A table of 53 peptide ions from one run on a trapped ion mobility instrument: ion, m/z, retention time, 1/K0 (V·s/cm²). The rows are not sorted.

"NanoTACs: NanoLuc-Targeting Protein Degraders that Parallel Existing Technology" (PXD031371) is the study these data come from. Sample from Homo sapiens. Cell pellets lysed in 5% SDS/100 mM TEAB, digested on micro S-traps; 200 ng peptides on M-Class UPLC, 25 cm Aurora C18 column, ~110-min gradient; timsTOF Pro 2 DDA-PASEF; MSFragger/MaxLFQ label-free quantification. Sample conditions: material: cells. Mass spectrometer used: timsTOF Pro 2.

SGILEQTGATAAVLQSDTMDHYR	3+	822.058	89.7	0.971
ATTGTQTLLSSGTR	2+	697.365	47.4	0.950
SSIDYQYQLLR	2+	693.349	76.4	0.951
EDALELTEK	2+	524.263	51.6	0.822
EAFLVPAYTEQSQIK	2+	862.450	83.2	1.084
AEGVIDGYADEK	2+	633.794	50.3	0.929
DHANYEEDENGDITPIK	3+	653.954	55.1	0.823
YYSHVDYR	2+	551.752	35.8	0.853
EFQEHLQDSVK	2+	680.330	45.5	0.973
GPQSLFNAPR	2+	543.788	57.4	0.847
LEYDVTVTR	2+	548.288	56.6	0.854
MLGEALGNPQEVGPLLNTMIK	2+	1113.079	105.0	1.207
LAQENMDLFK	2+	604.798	70.5	0.910
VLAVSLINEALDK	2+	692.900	98.4	0.961
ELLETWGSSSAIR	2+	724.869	79.8	0.956
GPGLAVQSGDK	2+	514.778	36.5	0.816
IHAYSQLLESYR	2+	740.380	67.2	0.995
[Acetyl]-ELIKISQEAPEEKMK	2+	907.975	97.1	1.101
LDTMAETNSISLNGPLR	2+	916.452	84.8	1.087
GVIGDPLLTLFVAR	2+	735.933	112.2	0.973
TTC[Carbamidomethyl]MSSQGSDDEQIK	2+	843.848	38.7	1.009
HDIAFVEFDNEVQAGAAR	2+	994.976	82.9	1.133
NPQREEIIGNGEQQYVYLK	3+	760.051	70.0	0.890
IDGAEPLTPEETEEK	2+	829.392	55.7	1.017
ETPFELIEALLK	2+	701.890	118.6	0.965
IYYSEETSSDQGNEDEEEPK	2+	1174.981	51.1	1.161
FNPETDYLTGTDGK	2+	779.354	69.4	0.983
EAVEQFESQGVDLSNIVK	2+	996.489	92.7	1.137
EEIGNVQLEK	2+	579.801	52.7	0.870
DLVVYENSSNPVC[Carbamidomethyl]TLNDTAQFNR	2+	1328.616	93.3	1.303
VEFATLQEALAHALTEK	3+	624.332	104.1	0.865
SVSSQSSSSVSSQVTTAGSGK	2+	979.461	42.4	1.103
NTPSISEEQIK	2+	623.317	48.0	0.896
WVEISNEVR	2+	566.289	61.8	0.860
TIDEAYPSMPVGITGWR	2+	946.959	96.1	1.090
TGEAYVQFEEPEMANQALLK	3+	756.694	93.6	0.963
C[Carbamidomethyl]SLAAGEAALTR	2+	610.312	55.0	0.894
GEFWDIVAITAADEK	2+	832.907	104.6	1.037
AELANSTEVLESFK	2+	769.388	84.7	1.052
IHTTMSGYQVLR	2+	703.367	54.5	0.960
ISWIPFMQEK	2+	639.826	98.2	0.904
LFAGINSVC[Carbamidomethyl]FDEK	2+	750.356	86.6	0.986
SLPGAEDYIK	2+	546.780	61.7	0.840
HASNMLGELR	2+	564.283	46.0	0.888
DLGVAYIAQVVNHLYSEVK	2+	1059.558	115.1	1.286
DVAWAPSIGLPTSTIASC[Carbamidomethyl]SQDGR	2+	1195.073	98.5	1.232
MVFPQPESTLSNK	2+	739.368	71.7	0.984
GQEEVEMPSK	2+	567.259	40.9	0.831
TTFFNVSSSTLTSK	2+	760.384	79.3	1.014
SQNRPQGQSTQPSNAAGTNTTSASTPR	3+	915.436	34.2	0.941
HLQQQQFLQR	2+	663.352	41.5	0.945
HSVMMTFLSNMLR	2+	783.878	104.2	1.044
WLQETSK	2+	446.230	37.3	0.761